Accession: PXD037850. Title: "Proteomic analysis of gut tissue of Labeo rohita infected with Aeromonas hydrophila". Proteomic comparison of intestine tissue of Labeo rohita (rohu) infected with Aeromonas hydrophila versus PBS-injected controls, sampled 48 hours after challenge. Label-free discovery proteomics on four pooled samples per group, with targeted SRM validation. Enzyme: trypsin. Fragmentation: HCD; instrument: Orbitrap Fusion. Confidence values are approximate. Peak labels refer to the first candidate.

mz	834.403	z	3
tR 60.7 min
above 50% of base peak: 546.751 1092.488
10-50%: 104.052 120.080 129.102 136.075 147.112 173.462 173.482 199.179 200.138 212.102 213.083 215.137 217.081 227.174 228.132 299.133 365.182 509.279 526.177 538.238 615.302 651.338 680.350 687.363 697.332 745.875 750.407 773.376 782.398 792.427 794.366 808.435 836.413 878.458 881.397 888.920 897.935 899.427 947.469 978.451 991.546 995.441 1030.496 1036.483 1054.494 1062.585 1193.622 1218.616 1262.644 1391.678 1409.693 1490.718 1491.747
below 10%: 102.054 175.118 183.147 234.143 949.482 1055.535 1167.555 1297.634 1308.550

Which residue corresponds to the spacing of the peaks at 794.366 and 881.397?
With a residue mass of 87.032, serine (S) matches the gap of 87.031.

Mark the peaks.
147.112 (y(1) +K), 365.182 (y(3) +SM), 794.366 (y(8)), 881.397 (y(9) +S), 995.441 (y(10) +N), 1092.488 (y(11) +P), 546.751 (y(11)^2), 1308.550 (y(13) +SE), 227.174 (b(2) +LI), 651.338 (b(6)), 750.407 (b(7) +V), 878.458 (b(9) +GA), 991.546 (b(10) +L), 1062.585 (b(11) +A), 1193.622 (b(12) +M), 1409.693 (b(14) +SE), 129.102 (y(1)-H2O), 538.238 (y(11)-NH3^2), 1262.644 (b(13)-H2O), 1391.678 (b(14)-H2O), 199.179 (a(2)), 212.102 (int. PN), 215.137 (int. IT), 217.081 (int. SE), 228.132 (int. VGA), 299.133 (int. PNS), 102.054 (immonium E), 104.052 (immonium M)

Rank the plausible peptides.
LITGEHVGALAMSEPNSGSDAVSMK
Confidence: high, 99%

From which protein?
Isovaleryl-CoA dehydrogenase, mitochondrial (ROHU_024793, A0A498MHV3), residues 177 to 201; it is shared, with other genes numbering 1.

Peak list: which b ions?
b2, b6, b7, b9, b10, b11, b12 and b14.

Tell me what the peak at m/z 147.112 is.
What appears at m/z 147.112 is y(1), namely the last residue (K), charge 1+.

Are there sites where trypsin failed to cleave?
No missed cleavages.